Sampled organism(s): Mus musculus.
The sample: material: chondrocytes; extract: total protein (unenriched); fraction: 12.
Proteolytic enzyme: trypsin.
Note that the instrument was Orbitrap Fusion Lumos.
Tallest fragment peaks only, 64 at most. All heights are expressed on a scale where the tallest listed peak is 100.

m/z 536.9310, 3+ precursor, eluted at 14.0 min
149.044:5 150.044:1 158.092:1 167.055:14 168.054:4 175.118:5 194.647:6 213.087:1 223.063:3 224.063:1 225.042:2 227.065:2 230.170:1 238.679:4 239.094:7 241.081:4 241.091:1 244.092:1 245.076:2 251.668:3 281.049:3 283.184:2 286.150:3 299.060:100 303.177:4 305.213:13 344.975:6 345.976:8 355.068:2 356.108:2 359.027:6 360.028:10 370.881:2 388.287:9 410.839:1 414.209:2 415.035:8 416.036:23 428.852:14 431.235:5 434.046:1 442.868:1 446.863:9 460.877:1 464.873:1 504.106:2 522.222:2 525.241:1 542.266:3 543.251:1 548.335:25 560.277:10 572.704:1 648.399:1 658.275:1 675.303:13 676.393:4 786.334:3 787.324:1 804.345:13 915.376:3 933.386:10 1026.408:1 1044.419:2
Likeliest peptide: K[TMTpro]DQEEDEQQR
Chance of being right: 0.70
Alternatives: [TMTpro]-KDQEEDEQQR [0.25]
Source protein: Rab GTPase-binding effector protein 1 (Rabep1, O35551)
Explained peaks, assuming the first:
m/z 158.092: y1-NH3
m/z 175.118: y1
m/z 286.150: y2-NH3
m/z 303.177: y2
m/z 305.213: tag ion
m/z 414.209: y3-NH3
m/z 431.235: y3
m/z 522.222: y8-H2O++
m/z 542.266: y4-H2O
m/z 543.251: y4-NH3
m/z 548.335: b2
m/z 560.277: y4
m/z 648.399: a3
m/z 658.275: y5-NH3
m/z 675.303: y5
m/z 676.393: b3
m/z 786.334: y6-H2O
m/z 787.324: y6-NH3
m/z 804.345: y6
m/z 915.376: y7-H2O
m/z 933.386: y7
m/z 1044.419: y8-NH3